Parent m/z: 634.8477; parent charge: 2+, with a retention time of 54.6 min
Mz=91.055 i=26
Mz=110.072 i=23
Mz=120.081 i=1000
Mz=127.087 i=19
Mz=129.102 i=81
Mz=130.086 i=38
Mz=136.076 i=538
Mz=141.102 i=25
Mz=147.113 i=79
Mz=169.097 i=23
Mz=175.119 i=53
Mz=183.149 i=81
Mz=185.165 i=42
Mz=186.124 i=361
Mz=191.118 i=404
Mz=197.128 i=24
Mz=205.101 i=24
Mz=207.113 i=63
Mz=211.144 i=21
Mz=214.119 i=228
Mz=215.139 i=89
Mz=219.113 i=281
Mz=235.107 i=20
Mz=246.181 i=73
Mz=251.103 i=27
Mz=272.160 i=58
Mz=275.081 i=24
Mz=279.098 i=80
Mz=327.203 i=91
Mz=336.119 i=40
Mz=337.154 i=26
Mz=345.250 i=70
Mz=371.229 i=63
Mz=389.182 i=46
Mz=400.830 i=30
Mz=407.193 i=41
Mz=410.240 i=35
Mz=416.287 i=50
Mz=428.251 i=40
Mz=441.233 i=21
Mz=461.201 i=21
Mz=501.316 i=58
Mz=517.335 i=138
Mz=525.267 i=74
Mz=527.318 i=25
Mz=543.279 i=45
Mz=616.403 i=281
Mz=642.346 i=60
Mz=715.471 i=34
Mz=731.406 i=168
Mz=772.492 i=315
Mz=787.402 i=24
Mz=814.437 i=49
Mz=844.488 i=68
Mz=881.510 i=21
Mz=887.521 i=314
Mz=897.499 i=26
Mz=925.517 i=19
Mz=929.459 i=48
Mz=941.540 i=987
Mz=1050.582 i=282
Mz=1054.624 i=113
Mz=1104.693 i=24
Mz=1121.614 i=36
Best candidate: FAYDGVVTAVVK
ID confidence: 0.99
Next best: -
PTMs: none
Formula: C60H93N13O17
Calculated mass: 1267.6812 Da
Error: -0.3 ppm
Bonds covered: 11 of 11
Source protein: 26S proteasome subunit P28-related (G4VKD5)
Organism: Schistosoma mansoni
Precursor neutral mass: 1267.681 Da
Ions assigned: 120.081 [F immonium] | 136.076 [Y immonium] | 191.118 [a(2)] | 772.492 [y(8)] | 887.521 [y(9)] | 1050.582 [y(10)] | 219.113 [b(2)] | 616.403 [y(6)] | 517.335 [y(5)] | 129.102 [y(1)-H2O] | 279.098 [internal-YD] | 147.113 [y(1)] | 246.181 [y(2)] | 345.250 [y(3)] | 371.229 [internal-VVTA] | 207.113 [internal-AY-CO] | 272.160 [internal-VTA] | 416.287 [y(4)] | 336.119 [internal-YDG] | 130.086 [y(1)-NH3] | 1121.614 [y(11)] | 715.471 [y(7)] | 251.103 [internal-YD-CO] | 235.107 [internal-AY]
Probable second peptide in the scan: NVLPITEINVR [z=2] - 175.119 [y(1)] | 214.119 [b(2)] | 327.203 [b(3)] | 501.316 [y(4)] | 731.406 [y(6)] | 844.488 [y(7)] | 941.540 [y(8)] | 1054.624 [y(9)]

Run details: Species sampled: Schistosoma mansoni. Experimental condition: material: esophageal fragment; time: adult, 45 days after mouse infection. The sample was digested using trypsin.